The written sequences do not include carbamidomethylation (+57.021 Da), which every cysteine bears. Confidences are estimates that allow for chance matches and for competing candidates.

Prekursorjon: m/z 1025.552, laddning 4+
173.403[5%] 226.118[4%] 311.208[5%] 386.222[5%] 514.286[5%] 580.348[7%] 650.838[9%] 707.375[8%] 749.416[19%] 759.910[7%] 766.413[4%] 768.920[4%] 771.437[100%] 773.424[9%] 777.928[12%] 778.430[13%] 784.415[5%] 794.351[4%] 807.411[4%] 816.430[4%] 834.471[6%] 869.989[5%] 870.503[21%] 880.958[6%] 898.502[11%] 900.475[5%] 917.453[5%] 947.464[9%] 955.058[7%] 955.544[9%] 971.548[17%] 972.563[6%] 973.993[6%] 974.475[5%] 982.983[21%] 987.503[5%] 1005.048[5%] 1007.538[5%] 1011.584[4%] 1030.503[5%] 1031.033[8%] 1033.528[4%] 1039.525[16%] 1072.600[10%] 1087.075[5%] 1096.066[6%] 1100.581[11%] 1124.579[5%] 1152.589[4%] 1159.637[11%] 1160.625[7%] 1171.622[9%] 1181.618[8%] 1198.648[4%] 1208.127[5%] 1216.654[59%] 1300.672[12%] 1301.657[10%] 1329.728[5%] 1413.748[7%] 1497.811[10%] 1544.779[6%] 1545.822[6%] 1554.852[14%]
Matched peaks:
mz,ion
771.437,y7
386.222,y7 2+
870.503,y8
971.548,y9
1072.600,y10
1159.637,y11
1216.654,y12
1329.728,y13
1497.811,y15
749.416,y15 2+
1554.852,y16
777.928,y16 2+
834.471,y17 2+
869.989,y18 2+
898.502,y19 2+
1011.584,y21 2+
514.286,b5
987.503,b9
1100.581,b10
1171.622,b11
1300.672,b12
650.838,b12 2+
1413.748,b13
707.375,b13 2+
1544.779,b14
947.464,b17 2+
982.983,b18 2+
1039.525,b19 2+
1096.066,b20 2+
1198.648,y12-H2O
768.920,y16-H2O 2+
807.411,b15-H2O 2+
974.475,b18-NH3 2+
1030.503,b19-H2O 2+
1087.075,b20-H2O 2+
1208.127,b23-NH3 2+
226.118,int GPA
778.430,y16 2+ 13C
Match: TAEVLKDETLAELMSFDAILLGAIGPAIGSTTVPSGILER, 99%
Chemical formula: C182H304N44O60S | Calculated monoisotopic mass: 4098.1810 Da | Bonds covered: 23 of 39 | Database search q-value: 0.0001 | Species: Ferrimicrobium acidiphilum | Observed mass: 4098.179 Da | Order not shown by the fragments: T1-L5, K6-T9, S15-D17, P26-A27, P34-R40

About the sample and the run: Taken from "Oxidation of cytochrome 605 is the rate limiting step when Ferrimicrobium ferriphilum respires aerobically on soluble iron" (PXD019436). The sample was sourced from Ferrimicrobium acidiphilum DSM 19497. Experimental condition: run type: fraction series; strain: DSM 19497; material: cells; fraction: basic reverse phase fraction 05. The protein sample was treated with trypsin for digestion. Spectra were recorded on Orbitrap Fusion using HCD fragmentation.